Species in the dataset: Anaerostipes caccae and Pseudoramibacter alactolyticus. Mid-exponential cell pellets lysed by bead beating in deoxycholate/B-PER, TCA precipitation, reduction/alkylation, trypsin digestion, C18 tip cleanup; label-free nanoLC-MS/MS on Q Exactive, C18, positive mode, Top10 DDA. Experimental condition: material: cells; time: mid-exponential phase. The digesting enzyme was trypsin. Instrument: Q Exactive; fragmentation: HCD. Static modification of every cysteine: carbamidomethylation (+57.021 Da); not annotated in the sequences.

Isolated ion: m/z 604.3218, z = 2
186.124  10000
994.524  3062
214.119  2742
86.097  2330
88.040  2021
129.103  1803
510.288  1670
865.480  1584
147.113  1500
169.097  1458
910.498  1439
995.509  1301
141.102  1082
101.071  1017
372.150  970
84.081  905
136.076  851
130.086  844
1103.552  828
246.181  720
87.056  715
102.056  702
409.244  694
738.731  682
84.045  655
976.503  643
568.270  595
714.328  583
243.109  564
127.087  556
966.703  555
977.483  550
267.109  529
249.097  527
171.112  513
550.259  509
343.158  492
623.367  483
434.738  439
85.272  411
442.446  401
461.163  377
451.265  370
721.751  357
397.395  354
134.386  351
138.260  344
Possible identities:
1) NVENQITYVK, secure, 99%
PTMs: none
Molecular formula: C53H86N14O18
Calculated mass: 1206.6245 Da
Precursor error: +3.8 ppm
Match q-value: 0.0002
Species: Anaerostipes caccae
Explained peaks:
- 147.113: y1
- 246.181: y2
- 409.244: y3
- 510.288: y4
- 623.367: y5
- 865.480: y7
- 994.524: y8
- 214.119: b2
- 343.158: b3
- 129.103: y1-H2O
- 130.086: y1-NH3
- 976.503: y8-H2O
- 977.483: y8-NH3
- 87.056: a1
- 186.124: a2
- 243.109: internal-NQ
- 372.150: internal-ENQ
- 84.045: immonium E-H2O
- 84.081: immonium K-NH3
- 86.097: immonium L/I
- 101.071: immonium Q
- 102.056: immonium E
- 136.076: immonium Y